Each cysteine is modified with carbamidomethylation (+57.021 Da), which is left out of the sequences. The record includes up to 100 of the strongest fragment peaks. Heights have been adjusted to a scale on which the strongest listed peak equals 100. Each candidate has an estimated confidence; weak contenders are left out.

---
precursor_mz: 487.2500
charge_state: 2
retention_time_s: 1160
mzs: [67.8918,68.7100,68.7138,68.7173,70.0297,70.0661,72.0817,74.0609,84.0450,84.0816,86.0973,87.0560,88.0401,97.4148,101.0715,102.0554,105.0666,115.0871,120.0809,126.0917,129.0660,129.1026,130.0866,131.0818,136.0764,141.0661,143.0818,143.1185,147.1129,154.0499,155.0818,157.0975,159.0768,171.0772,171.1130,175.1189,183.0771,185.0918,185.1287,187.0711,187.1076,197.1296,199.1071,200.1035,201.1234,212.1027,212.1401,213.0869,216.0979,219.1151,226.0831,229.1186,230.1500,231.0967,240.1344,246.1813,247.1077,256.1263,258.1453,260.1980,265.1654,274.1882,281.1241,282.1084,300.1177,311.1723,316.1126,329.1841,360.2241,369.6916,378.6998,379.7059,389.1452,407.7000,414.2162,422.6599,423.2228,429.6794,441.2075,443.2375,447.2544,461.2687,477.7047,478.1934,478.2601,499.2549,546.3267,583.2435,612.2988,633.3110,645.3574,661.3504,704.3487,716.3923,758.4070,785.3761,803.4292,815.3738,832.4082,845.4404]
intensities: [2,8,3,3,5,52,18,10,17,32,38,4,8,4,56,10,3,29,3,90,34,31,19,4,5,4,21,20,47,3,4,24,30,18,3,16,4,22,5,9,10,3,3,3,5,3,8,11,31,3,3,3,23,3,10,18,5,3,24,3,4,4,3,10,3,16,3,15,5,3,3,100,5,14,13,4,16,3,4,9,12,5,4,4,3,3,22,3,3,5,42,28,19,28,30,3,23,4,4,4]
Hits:
#1 GASPN(deam)VSNVK, probability 99%
Calculated monoisotopic mass: 972.4876 Da
Explained intensity: 43%
Cleavages seen: 8 of 9
Protein match: Ankyrin-1 (ANK1, P16157)
Location: 427-436
Precursor neutral mass: 972.485 Da
Residues whose order the peaks leave open: G1-A2
Annotated peaks: 70.0661 imm P, 72.0817 imm V, 84.0816 imm K-NH3, 87.0560 imm N, 101.0715 a2, 129.0660 b2, 129.1026 y1-H2O, 130.0866 y1-NH3, 147.1129 y1, 216.0979 b3, 246.1813 y2, 282.1084 int SPN(deam)-H2O, 300.1177 int SPN(deam), 360.2241 y3, 379.7059 y7(2+), 414.2162 y8-H2O(2+), 423.2228 y8(2+), 447.2544 y4, 546.3267 y5, 612.2988 int PN(deam)VSNV, 661.3504 y6, 758.4070 y7, 845.4404 y8

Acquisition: Source organism: Homo sapiens. Conditions of this sample: material: cord blood-derived erythroid cells; fraction: SCX fraction 1; method: Q Exactive, label-free. The protease here was trypsin. Fragmented using HCD.